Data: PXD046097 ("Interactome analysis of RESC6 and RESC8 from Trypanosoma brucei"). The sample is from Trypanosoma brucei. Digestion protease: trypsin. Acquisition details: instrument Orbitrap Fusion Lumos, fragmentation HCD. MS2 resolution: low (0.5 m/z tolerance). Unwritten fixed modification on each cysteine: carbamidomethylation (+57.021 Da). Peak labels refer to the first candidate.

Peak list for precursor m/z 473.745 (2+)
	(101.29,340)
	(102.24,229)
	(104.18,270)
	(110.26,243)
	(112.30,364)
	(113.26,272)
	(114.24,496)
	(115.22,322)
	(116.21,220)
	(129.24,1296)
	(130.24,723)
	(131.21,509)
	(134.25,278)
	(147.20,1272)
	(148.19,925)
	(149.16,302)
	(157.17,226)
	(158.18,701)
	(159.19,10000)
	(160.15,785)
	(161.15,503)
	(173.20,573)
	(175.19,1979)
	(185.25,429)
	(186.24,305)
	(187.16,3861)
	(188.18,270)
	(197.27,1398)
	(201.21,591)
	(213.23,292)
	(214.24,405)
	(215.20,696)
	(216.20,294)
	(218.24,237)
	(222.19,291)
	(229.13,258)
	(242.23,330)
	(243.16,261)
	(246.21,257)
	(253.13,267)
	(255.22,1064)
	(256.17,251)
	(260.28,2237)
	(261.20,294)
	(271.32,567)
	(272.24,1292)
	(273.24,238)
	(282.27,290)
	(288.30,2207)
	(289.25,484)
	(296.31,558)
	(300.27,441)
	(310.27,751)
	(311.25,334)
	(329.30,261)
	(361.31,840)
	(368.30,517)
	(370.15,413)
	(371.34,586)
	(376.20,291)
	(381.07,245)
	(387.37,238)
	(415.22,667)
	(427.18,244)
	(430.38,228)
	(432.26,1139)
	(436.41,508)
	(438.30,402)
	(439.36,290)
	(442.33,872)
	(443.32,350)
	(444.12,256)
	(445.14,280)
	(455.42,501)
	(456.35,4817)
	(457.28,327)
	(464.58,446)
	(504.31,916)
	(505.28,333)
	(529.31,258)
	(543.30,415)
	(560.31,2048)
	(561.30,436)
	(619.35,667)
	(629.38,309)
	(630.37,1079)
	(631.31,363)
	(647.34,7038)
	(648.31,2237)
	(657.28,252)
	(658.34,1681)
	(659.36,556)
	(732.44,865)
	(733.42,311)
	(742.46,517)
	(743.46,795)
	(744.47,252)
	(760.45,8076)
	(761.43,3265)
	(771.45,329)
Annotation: 175.19 [y1+ +R], 432.26 [y3+ +CP], 560.31 [y4+ +Q], 647.34 [y5+ +S], 760.45 [y6+ +L], 187.16 [b2+ +SV], 300.27 [b3+ +L], 157.17 [y1-H2O+], 158.18 [y1-NH3+], 255.22 [y2-NH3+], 415.22 [y3-NH3+], 543.30 [y4-NH3+], 630.37 [y5-NH3+], 742.46 [y6-H2O+], 282.27 [b3-H2O+], 658.34 [b6-NH3+], 159.19 [a2+], 272.24 [y2+ or a3+], 561.30 [y4+ M+1], 631.31 [y5-NH3+ M+1], 648.31 [y5+ M+1], 659.36 [b6-NH3+ M+1], 761.43 [y6+ M+1]
First choice: SVLSQCPR, near certain, 99%
Modified residues: only the fixed ones
Calculated mass: 945.4702 Da
Share of listed intensity explained: 54%
Backbone bonds with an ion: 5 of 7
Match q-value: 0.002
From protein: Uncharacterized protein (Tb08.28A12.190, Q57WL3)
Location: 262-269
Taxon: Trypanosoma brucei
Order not shown by the fragments: S1-V2, C6-P7